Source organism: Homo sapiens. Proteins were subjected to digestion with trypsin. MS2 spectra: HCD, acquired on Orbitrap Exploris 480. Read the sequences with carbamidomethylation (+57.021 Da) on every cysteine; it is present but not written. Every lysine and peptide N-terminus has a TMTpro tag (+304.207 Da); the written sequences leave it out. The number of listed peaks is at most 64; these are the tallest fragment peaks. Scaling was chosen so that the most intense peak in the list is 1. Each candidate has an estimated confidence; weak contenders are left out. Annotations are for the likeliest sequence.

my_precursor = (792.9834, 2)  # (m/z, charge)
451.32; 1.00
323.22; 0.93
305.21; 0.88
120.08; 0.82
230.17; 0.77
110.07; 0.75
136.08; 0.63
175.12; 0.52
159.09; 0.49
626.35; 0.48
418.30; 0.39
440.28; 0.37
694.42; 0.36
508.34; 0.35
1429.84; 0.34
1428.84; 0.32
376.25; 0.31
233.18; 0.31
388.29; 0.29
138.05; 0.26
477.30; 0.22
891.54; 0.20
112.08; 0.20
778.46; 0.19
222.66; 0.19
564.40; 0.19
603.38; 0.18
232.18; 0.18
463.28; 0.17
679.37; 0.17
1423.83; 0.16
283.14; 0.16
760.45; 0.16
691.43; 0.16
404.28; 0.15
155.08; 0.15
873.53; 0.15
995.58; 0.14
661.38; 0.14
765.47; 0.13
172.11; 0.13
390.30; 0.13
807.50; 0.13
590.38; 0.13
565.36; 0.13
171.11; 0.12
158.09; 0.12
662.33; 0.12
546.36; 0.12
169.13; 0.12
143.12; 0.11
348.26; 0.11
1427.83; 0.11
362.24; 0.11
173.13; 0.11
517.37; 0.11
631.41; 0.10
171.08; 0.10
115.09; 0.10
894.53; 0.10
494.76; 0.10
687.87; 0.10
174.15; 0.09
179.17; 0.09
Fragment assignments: 451.32: y1 | 508.34: y2 | 694.42: y3 | 807.50: y4 | 894.53: y5 | 995.58: y6 | 376.25: b1 | 477.30: b2 | 590.38: b3 | 691.43: b4 | 778.46: b5 | 891.54: b6 | 760.45: b5-H2O | 873.53: b6-H2O | 348.26: a1 | 159.09: imm(W) | 305.21: intact tag
Interpretation: ATITSLWGK 99%
Mods: only the fixed ones; Mass error: -0.6 ppm; Bonds covered: 8 of 8; Measured neutral mass: 1583.952 Da